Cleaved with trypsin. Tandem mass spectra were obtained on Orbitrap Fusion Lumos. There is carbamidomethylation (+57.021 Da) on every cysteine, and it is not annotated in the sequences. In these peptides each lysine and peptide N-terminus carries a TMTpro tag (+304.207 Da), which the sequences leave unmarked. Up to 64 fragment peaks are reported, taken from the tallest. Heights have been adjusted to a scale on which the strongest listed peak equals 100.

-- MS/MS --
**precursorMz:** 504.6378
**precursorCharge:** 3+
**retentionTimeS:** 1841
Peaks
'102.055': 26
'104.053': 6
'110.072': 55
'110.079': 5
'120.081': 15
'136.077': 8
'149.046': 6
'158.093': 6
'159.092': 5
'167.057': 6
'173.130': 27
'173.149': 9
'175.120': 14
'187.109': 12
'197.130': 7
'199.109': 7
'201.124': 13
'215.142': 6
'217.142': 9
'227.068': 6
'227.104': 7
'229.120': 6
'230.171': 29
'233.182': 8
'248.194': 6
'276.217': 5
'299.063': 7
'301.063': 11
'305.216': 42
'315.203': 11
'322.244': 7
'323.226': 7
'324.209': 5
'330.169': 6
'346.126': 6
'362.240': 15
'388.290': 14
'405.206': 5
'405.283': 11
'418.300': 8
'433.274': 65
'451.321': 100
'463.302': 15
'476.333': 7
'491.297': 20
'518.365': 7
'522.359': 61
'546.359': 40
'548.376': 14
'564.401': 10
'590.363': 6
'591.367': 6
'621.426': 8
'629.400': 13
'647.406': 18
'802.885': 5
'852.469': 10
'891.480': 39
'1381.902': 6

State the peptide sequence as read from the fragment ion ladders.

A neutral mass of 1510.892 Da follows from the precursor at m/z 504.6378 with charge 3+.

The y series goes from the C-terminus, and its starting value is water plus a proton (19.018):
y1 451.321: +432.303 = K(+304.21)
y2 522.359: +71.038 = A
y3 621.426: +99.067 = V
Step from the final y ion to the whole peptide (MH+): 890.47 = a gap that this step does not resolve

The b ladder begins at 1.007 (a proton) and is read from the N-terminus:
b1 433.274: +432.267 = Q with the terminal +304.21
b2 546.359: +113.085 = L/I
b3 647.406: +101.047 = T
b5 891.480: +244.074 = possibly D + E, or M(+15.99) + P (order not shown)
Mass difference, last b ion to MH+ minus H2O: 602.41 = a gap that this step does not resolve

Partial sequence: QLT{244.074}VAK. Leu and Ile weigh the same, so both are written L.

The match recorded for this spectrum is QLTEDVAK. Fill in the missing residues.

ED accounts for the 244.074 gap (calc. 244.070).
Its calculated mass is 1510.885 Da, and the precursor gives 1510.892.

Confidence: 0.99
Explained peaks: 102.055 = imm E, 305.216 = intact tag, 346.126 = int(TED), 405.283 = a1, 433.274 = b1, 451.321 = y1, 518.365 = a2, 522.359 = y2, 546.359 = b2, 621.426 = y3, 629.400 = b3-H2O, 647.406 = b3, 891.480 = b5